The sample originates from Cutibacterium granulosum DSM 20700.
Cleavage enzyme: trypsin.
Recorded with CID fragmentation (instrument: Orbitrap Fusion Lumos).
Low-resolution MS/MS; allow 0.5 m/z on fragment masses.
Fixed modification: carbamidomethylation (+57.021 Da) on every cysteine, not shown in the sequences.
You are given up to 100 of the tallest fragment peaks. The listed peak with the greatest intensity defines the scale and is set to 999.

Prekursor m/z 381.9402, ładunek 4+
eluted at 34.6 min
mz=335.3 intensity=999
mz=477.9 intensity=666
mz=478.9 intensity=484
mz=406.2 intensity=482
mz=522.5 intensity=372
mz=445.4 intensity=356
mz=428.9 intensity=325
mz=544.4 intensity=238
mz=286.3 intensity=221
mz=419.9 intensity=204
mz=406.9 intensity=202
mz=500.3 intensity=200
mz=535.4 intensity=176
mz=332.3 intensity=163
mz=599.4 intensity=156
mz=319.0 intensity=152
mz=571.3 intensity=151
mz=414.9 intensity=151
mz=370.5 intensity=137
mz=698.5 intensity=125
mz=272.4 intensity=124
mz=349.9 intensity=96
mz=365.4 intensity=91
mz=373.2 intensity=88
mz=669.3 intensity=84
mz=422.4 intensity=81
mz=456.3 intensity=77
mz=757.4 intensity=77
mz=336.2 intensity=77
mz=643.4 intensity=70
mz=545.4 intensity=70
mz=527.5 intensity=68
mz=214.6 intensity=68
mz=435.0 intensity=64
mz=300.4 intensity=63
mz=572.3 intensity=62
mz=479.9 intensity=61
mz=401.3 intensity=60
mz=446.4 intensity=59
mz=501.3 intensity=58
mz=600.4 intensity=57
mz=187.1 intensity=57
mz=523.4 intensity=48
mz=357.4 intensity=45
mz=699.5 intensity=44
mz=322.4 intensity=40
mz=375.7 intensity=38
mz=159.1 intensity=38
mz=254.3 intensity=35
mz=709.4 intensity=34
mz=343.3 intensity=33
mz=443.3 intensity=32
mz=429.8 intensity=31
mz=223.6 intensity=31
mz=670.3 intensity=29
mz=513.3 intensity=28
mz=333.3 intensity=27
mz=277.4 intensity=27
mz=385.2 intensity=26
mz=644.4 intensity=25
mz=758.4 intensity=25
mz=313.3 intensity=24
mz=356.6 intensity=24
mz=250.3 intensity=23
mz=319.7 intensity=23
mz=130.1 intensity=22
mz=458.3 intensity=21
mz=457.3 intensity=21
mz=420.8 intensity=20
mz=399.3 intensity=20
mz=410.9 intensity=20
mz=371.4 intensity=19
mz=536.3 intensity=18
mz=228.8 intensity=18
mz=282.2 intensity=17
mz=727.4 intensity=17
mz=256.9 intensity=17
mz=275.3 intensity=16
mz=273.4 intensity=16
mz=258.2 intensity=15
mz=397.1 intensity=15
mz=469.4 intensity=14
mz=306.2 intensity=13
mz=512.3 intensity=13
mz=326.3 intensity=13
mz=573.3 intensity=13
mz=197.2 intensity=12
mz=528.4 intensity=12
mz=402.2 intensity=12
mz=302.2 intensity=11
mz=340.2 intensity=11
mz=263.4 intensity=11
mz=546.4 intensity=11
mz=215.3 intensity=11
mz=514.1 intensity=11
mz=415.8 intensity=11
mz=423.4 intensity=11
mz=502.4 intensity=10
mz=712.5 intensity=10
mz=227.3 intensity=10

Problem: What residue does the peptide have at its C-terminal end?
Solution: Arginine [R].

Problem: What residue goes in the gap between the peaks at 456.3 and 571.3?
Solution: That is a gap of 115.0, so it matches aspartate (D) (residue mass 115.0).

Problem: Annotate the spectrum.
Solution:
443.3 y3 +HMR
669.3 y5 +PE
335.3 y5^2
477.9 y7^2 +WV
319.0 y7^3
535.4 y8^2 +D
343.3 b3 +GRE
456.3 b4 +L
571.3 b5 +D
286.3 b5^2
757.4 b6 +W
428.9 b7^2 +V
370.5 b6-18^2
419.9 b7-18^2
159.1 Imm-W
457.3 b4+i
670.3 y5+i
758.4 b6+i

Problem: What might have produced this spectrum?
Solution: {"GRELDWVPEHMR": "near certain, 99%"}

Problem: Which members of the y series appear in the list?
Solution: y3, y5, y7 and y8.

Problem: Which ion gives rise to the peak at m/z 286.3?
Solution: The peak at m/z 286.3 is b5^2: the first 5 residues (GRELD), charge 2+.

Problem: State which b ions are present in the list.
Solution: b3, b4, b5, b6 and b7.